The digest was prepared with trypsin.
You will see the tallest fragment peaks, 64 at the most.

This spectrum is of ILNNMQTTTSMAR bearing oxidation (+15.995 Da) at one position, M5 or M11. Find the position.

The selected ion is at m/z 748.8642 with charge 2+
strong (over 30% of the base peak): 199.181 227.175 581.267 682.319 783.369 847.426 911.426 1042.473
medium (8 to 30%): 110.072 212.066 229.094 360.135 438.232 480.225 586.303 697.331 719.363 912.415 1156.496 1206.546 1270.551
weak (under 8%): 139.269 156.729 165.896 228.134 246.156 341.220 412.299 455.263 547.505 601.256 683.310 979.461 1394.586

Site: M11. Peptide: ILNNMQTTTSM(ox)AR. The modification must be on M11, not on M5, to fit y6 at 682.319, y7 at 783.369 and y8 at 911.426.

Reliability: 0.99
Fragment matches:
  246.156 y2
  480.225 y4
  581.267 y5
  682.319 y6
  783.369 y7
  911.426 y8
  1042.473 y9
  1156.496 y10
  1270.551 y11
  227.175 b2
  341.220 b3
  455.263 b4
  586.303 b5
  847.426 y8-CH4SO
  1206.546 y11-CH4SO
  683.310 y12-H2O^2
  438.232 b4-NH3
  697.331 b6-NH3
  199.181 a2
  228.134 internal LN
  229.094 internal NN
  360.135 internal NNM